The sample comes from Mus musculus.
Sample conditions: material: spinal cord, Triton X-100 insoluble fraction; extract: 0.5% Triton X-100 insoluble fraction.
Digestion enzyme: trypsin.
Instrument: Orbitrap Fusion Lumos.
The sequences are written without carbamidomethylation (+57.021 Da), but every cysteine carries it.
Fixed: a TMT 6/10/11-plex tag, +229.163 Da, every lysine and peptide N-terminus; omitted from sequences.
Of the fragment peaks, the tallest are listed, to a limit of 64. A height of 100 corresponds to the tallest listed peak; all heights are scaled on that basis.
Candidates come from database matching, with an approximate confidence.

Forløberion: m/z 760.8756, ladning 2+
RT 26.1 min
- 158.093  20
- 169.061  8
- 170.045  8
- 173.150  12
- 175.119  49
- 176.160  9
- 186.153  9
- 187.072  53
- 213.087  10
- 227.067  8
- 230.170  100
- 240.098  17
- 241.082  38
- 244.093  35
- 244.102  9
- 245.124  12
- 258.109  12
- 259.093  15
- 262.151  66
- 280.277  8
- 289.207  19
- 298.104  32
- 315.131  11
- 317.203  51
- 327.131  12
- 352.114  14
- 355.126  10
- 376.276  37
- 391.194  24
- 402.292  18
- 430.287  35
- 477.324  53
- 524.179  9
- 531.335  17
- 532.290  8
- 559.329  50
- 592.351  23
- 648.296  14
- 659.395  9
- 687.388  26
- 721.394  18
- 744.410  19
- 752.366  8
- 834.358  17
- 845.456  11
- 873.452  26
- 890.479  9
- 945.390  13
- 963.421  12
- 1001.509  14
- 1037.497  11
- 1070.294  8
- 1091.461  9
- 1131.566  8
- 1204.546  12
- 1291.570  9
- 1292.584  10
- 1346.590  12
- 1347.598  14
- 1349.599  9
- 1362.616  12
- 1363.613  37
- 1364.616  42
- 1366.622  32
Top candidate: SLEQGEQEESR
Match confidence: high
Mods: only the fixed ones; Chemical formula: C58[13C]4H102N17[15N]O26; Calculated mass: 1519.7317 Da; Mass error: +3.2 ppm; Intensity explained: 49%; Cleavages seen: 10 of 10; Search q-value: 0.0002; Source protein: Plectin (Plec, Q9QXS1); Protein positions: 1116-1126; Specificity: one end was not made by the enzyme; Order not shown by the fragments: none
Fragment matches:
  175.12 y1
  262.15 y2
  391.19 y3
  648.30 y5
  834.36 y7
  1091.46 y9
  1204.55 y10
  317.20 b1
  430.29 b2
  559.33 b3
  687.39 b4
  744.41 b5
  873.45 b6
  1001.51 b7
  158.09 y1-NH3
  245.12 y2-NH3
  945.39 y8-NH3
  289.21 a1
  402.29 a2
  531.34 a3
  659.40 a4
  845.46 a6
  752.37 parent-NH3^2
  315.13 internal EQG
  230.17 intact tag